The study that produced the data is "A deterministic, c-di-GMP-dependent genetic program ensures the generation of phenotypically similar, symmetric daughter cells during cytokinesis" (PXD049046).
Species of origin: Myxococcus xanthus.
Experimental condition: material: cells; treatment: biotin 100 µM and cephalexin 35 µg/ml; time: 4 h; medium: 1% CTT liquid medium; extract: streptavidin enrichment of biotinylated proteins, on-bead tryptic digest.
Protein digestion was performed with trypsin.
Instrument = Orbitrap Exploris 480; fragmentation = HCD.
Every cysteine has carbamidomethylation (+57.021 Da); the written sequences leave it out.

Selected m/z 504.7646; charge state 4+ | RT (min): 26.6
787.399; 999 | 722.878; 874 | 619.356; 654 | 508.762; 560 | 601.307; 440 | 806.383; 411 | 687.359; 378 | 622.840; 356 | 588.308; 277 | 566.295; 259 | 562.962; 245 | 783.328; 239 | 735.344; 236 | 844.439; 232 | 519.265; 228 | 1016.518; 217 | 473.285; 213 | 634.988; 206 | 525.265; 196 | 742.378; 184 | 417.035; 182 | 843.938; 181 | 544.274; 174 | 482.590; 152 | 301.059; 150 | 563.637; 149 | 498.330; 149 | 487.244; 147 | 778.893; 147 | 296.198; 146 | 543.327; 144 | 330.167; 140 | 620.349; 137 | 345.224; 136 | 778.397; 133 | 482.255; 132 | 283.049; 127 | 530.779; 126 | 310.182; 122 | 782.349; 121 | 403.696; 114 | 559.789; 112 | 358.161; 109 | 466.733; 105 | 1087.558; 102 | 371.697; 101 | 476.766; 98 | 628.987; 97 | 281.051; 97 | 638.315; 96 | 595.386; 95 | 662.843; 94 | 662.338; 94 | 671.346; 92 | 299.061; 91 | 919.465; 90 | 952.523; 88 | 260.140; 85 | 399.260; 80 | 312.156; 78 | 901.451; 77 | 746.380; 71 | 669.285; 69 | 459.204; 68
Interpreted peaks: 466.733 is y8++, 530.779 is y9++ +K, 566.295 is y10++ +A, 622.840 is y11++ +L, 687.359 is y12++ +E, 722.878 is y13++ +A, 482.255 is y13+++, 787.399 is y14++ +E, 525.265 is y14+++, 843.938 is y15++ +L, 562.962 is y15+++, 901.451 is y16++ +D, 601.307 is y16+++, 634.988 is y17+++ +T, 330.167 is b3+ +LTD, 778.397 is y14-H2O++, 778.893 is y14-NH3++, 312.156 is b3-H2O+, 358.161 is int(DLE), 482.590 is y13+++ isotope, 844.439 is y15++ isotope
Possible identities:
1) LTDLEAELAKEAQDASRR | 0.99
Modifications: none; Calculated mass: 2015.0283 Da; Mass error: +0.5 ppm; Backbone bonds with an ion: 10 of 17; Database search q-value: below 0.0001; Protein: FHA domain-containing protein (HNV28_18740, A0A7Y4IKP2); Residues: 474-491; Observed mass: 2015.029 Da; Order taken from the database: E11-R18
Further peaks fit a co-eluting peptide: VTLIAPIAM[Oxidation]DQGLR (3+), giving 345.224 is y3+, 473.285 is y4+, 498.330 is b5+, 588.308 is y5+, 735.344 is y6+, 806.383 is y7+, 919.465 is y8+, 1016.518 is y9+, 1087.558 is y10+